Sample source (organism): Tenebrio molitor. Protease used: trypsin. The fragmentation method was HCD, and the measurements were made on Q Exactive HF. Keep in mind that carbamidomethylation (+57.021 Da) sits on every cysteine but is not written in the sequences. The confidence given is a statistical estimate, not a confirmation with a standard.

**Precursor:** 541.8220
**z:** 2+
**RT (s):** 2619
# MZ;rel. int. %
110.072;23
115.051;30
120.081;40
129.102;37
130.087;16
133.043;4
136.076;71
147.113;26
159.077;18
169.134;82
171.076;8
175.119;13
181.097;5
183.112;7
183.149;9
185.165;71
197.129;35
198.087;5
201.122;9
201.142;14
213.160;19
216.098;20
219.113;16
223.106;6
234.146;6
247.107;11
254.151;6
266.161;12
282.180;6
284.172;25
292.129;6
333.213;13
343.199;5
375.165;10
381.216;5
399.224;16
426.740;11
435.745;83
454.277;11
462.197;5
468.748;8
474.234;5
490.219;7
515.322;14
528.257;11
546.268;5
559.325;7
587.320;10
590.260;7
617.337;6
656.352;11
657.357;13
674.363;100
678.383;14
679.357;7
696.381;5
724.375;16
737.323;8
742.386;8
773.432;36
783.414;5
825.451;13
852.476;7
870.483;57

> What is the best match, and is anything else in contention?
LVPVGYGIHK
Posterior probability: 0.99

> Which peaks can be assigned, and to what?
{"y1": 147.113, "y2": 284.172, "y4": 454.277, "y5": 617.337, "y6": 674.363, "y7": 773.432, "y8": 870.483, "y8(2+)": 435.745, "b2": 213.160, "y1-18": 129.102, "y1-17": 130.087, "y2-18": 266.161, "a2": 185.165, "int. VP-28": 169.134, "int. VP": 197.129, "int. PVG": 254.151, "int. PVGYG": 474.234, "int. PVGYGI": 587.320, "H immonium": 110.072, "Y immonium": 136.076}

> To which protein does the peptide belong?
SUN domain-containing protein (GEV33_013238, A0A8J6H8V3), residues 172 to 181.

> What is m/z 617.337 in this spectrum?
The ion observed at m/z 617.337 is y5. It represents the last 5 residues (YGIHK), charge 1+.

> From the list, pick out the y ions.
y1, y2, y4, y5, y6, y7 and y8.

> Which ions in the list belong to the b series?
b2.